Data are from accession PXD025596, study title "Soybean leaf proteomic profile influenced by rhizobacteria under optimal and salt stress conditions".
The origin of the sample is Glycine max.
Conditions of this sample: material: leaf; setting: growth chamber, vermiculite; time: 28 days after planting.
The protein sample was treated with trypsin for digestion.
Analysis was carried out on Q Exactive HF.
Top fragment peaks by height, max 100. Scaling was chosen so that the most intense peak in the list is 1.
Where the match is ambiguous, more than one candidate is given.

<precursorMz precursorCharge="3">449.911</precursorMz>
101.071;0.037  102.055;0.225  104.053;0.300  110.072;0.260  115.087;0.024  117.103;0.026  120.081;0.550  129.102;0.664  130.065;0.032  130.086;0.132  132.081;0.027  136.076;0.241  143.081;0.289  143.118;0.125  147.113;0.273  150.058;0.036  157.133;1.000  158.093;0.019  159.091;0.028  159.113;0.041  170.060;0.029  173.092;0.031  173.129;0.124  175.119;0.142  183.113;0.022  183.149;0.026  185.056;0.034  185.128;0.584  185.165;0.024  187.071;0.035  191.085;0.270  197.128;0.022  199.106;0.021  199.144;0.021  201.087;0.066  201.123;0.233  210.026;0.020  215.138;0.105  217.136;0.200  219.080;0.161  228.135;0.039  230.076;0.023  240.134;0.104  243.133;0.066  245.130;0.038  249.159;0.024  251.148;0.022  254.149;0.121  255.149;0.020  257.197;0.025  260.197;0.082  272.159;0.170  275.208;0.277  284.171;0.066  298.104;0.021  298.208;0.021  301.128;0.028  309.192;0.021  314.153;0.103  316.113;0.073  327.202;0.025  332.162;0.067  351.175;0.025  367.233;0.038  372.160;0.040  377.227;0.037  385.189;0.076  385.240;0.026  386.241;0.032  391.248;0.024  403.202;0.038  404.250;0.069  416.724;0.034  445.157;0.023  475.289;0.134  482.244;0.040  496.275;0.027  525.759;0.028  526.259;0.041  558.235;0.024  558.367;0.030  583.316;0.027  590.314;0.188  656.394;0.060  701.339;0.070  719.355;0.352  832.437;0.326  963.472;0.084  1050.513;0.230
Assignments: y1 (147.11), y2 (275.21), y3 (404.25), y4 (475.29), y5 (590.31), y6 (719.36), y7 (832.44), y7++ (416.72), y8 (963.47), y8++ (482.24), y9 (1050.51), y9++ (525.76), b2 (185.13), b3 (298.21), b4 (385.24), y1-H2O (129.10), y1-NH3 (130.09), y2-H2O (257.20), y3-H2O (386.24), y6-H2O (701.34), y6-H2O++ (351.18), b4-H2O (367.23), a2 (157.13), internal-AE-CO (173.09), internal-LS-CO (173.13), internal-LS-H2O (183.11), internal-DA (187.07), internal-SM-CO (191.09), internal-AE (201.09), internal-LS (201.12), internal-IE-CO (215.14), internal-MI-CO (217.14), internal-SM (219.08), internal-IE (243.13), internal-MI (245.13), internal-ALS-H2O (254.15), internal-ALS (272.16), internal-EDA-H2O (298.10), internal-LSM-H2O (314.15), internal-EDA (316.11), internal-LSM (332.16), internal-ALSM (403.20), internal-EDAE (445.16), imm. E (102.06), imm. M (104.05)
Match: IALSMIEDAEKK
Confidence: 99%
Also possible: -
Modifications: none
Intensity explained: 71%
Observed mass: 1346.711 Da
Order not shown by the fragments: I1-A2